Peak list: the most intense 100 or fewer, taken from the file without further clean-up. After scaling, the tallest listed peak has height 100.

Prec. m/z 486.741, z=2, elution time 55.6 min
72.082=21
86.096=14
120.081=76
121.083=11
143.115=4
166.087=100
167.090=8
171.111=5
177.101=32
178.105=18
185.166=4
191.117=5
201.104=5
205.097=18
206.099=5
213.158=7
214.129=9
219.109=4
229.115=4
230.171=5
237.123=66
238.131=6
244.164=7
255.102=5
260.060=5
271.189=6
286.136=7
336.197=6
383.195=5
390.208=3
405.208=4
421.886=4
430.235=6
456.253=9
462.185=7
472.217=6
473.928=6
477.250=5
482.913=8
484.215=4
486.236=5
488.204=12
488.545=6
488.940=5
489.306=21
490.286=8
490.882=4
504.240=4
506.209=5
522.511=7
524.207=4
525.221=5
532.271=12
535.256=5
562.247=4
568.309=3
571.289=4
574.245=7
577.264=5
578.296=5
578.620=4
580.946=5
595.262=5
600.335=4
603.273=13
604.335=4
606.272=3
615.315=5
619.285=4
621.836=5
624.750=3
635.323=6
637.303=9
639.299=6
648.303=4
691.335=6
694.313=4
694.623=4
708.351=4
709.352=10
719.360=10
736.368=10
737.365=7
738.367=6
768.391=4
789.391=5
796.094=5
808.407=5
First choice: GFFGDLVAF [very likely, 95%]
Modifications: none
Formula: C49H65N9O12
Intensity explained: 52%
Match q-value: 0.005
Source protein: Nucleoside diphosphate kinase (ndk, Q88PK1)
Taxon: Pseudomonas putida
Termini: one end was not made by the enzyme
Order taken from the database: G1-F2, F3-D5
Explained peaks: 72.082 (imm(V)), 86.096 (imm(L/I)), 120.081 (imm(F)), 121.083 (imm(F) 13C), 166.087 (y1), 167.090 (y1 13C), 171.111 (internal-VA), 177.101 (a2), 185.166 (internal-LV-CO), 205.097 (b2), 206.099 (b2 13C), 213.158 (internal-LV), 237.123 (y2), 336.197 (y3), 506.209 (b5-H2O), 524.207 (b5), 619.285 (b6-H2O), 637.303 (b6), 736.368 (b7), 737.365 (b7 13C), 738.367 (b7 13C2), 768.391 (y7), 789.391 (b8-H2O)

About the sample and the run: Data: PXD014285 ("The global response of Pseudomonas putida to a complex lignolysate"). Sample origin: Pseudomonas putida KT2440. Cell pellet proteins extracted, quantified by BioRad DC assay, reduced, alkylated, trypsin digested; 20 ug peptides analysed on Agilent 1290 UHPLC coupled to 6550 iFunnel Q-TOF. Digest: trypsin. Acquired on 6550 iFunnel Q-TOF LC/MS.